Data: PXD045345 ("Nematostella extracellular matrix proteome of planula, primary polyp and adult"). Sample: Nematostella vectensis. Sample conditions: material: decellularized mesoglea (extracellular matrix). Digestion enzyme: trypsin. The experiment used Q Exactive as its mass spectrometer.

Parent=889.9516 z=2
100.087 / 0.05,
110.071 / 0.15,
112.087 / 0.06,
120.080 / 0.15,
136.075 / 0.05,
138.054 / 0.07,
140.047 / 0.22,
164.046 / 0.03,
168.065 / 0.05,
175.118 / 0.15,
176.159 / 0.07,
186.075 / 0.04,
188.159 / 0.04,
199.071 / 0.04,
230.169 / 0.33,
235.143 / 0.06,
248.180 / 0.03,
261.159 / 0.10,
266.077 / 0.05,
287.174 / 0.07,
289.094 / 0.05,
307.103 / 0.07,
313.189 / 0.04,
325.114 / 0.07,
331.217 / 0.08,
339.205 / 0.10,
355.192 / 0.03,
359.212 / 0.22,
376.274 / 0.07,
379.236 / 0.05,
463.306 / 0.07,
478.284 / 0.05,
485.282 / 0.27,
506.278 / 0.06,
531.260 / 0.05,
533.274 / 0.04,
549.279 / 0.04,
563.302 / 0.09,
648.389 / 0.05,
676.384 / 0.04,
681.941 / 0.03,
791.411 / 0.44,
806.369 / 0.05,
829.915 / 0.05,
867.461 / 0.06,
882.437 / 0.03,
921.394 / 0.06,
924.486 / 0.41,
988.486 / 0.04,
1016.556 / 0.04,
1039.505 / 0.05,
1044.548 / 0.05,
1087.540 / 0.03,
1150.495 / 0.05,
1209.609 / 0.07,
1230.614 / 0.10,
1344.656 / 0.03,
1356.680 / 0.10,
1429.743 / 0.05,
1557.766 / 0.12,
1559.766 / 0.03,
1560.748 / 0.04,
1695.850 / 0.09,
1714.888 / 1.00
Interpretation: (tmt)-EFGLDGPVADNIM(ox)R, 0.99
Modifications: a TMT 6/10/11-plex tag on the N-terminus and oxidation on M13
Formula: C74[13C]4H124N19[15N]O25S
Calculated monoisotopic mass: 1777.8872 Da
From protein: fumarate hydratase (NEMVEDRAFT_v1g237597, A7SYK1)
Taxon: Nematostella vectensis
Residues whose order the peaks leave open: G6-V8, A9-D10, I12-M13
Marked peaks: 791.41 is b(5), 924.49 is y(9)-CH4SO, 230.17 is tag ion, 485.28 is y(4)-CH4SO, 359.21 is b(1), 120.08 is immonium F, 175.12 is y(1), 1356.68 is y(13)-CH4SO, 1230.61 is b(10), 563.30 is b(3), 331.22 is a(1), 1209.61 is y(12)-CH4SO, 506.28 is b(2), 112.09 is immonium R-NH3, 867.46 is y(8)-CH4SO, 1044.55 is b(8), 478.28 is a(2), 648.39 is a(4), 676.38 is b(4), 549.28 is y(4), 988.49 is y(9), 1016.56 is a(8), 1344.66 is b(11)